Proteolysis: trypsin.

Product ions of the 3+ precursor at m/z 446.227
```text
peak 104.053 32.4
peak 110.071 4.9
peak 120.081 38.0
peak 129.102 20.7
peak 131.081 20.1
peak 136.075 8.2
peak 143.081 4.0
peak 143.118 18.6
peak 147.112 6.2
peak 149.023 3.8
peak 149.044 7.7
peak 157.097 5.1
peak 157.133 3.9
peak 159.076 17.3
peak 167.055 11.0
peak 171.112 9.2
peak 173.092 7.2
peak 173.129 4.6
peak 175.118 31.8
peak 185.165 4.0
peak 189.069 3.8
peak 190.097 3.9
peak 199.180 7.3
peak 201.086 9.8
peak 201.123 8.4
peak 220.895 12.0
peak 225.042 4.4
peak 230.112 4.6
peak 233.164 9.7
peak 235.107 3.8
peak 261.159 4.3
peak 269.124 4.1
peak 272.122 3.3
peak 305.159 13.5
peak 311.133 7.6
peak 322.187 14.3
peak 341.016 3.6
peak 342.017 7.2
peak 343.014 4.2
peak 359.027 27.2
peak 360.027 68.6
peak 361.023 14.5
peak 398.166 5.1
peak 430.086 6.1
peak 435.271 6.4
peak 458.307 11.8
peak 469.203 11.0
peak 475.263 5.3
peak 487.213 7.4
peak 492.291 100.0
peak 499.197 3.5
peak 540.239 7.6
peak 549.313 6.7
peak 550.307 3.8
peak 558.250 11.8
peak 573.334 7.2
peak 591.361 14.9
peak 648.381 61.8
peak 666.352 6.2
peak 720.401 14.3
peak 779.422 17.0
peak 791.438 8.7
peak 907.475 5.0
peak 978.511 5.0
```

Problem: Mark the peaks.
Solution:
104.053,Imm-M
120.081,Imm-F
129.102,int(GV-CO)
131.081,a2
143.081,int(AA)
143.118,int(GL-CO)
157.097,int(GV)
159.076,b2
171.112,int(GL)
173.092,int(AE-CO)
175.118,y1
189.069,int(MG)
201.086,int(AE)
230.112,b3
233.164,int(LF-CO)
261.159,int(LF)
272.122,int(AAE)
305.159,y2-NH3
322.187,y2
435.271,y3
469.203,b6-H2O
475.263,y4-NH3
487.213,b6
492.291,y4
540.239,b7-H2O
558.250,b7
591.361,y5
648.381,y6
779.422,y7
907.475,y9
978.511,y10

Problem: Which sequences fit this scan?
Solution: SAAEAGAMGVGLFR
Posterior probability: 99%

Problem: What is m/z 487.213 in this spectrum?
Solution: m/z 487.213 = b6; the first 6 residues (SAAEAG), charge 1+.

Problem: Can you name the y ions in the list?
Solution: y1, y2, y3, y4, y5, y6, y7, y9 and y10.

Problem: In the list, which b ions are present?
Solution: b2, b3, b6 and b7.